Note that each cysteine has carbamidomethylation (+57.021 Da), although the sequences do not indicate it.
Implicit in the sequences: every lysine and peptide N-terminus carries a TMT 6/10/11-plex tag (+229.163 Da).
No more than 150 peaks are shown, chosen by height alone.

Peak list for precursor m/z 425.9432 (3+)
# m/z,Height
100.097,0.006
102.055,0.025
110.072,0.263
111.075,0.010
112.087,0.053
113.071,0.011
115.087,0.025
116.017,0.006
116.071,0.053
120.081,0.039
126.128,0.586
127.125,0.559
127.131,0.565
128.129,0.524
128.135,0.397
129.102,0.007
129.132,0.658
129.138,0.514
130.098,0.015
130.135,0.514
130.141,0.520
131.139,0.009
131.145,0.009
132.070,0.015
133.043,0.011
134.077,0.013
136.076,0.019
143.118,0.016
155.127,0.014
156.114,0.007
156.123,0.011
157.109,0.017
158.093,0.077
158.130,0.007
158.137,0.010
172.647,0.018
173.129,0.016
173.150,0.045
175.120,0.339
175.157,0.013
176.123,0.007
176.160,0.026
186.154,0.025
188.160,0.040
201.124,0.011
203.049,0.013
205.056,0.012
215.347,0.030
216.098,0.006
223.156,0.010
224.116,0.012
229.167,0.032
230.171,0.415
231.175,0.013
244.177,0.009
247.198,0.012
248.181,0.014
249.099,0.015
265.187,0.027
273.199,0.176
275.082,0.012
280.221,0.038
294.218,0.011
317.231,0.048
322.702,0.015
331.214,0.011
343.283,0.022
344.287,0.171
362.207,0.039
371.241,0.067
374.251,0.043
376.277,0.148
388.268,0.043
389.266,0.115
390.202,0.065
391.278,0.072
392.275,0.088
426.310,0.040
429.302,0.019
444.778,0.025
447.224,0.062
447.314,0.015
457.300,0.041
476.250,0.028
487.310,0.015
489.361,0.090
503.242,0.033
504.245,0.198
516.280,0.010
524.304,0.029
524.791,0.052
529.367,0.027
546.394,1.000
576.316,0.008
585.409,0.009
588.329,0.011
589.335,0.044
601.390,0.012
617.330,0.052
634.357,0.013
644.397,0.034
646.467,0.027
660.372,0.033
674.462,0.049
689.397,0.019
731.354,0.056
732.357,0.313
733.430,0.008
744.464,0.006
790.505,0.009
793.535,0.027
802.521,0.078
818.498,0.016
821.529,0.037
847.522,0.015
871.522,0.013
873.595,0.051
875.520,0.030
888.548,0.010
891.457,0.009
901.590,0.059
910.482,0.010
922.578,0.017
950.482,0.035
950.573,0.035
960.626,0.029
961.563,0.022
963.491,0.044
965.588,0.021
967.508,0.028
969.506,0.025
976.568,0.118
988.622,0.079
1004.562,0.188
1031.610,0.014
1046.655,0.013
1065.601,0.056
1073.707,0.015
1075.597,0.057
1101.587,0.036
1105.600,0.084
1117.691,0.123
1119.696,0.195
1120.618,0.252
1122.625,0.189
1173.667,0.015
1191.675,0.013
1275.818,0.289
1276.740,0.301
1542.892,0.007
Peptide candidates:
1. KSQVSIR: highly likely
Molecular formula: C50[13C]8H104N14[15N]2O15
Intensity explained: 50%
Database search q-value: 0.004
From protein: High affinity copper uptake protein 1 (SLC31A1, O15431)
Residues: 96-102
Measured neutral mass: 1274.808 Da
Assigned peaks:
y1	175.120
y6	689.397
b1²⁺	294.218
b2	674.462
b3	802.521
b4	901.590
b5	988.622
y1-H2O	157.109
y1-NH3	158.093
a2	646.467
a4	873.595
a5	960.626
p	1275.818
immonium R-NH3	112.087
tag ion	230.171
reporter ion	126.128
reporter ion	127.125
reporter ion	127.131
reporter ion	128.129
reporter ion	128.135
reporter ion	129.132
reporter ion	129.138
reporter ion	130.135
reporter ion	130.141
reporter ion	131.139
reporter ion	131.145
y1 isotope	176.123
tag ion isotope	231.175

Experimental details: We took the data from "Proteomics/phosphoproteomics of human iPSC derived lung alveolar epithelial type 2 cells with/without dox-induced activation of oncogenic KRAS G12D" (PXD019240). Species sampled: Homo sapiens. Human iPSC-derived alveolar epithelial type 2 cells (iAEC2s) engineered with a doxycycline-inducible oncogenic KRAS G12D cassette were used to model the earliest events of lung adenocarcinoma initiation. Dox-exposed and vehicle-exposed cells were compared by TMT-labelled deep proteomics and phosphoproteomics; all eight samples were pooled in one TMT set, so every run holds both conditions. Experimental condition: strain: iPSC line with NKX2-1 GFP and SFTPC tdTomato reporters; material: iPSC-derived alveolar epithelial type 2 cells; genotype: doxycycline-inducible KRAS G12D in AAVS1; extract: whole proteome; tmt mix: doxycycline vs vehicle. The digestion used trypsin. The peptides were measured on Q Exactive HF-X. Note that fragments of known charge are reported as if singly charged.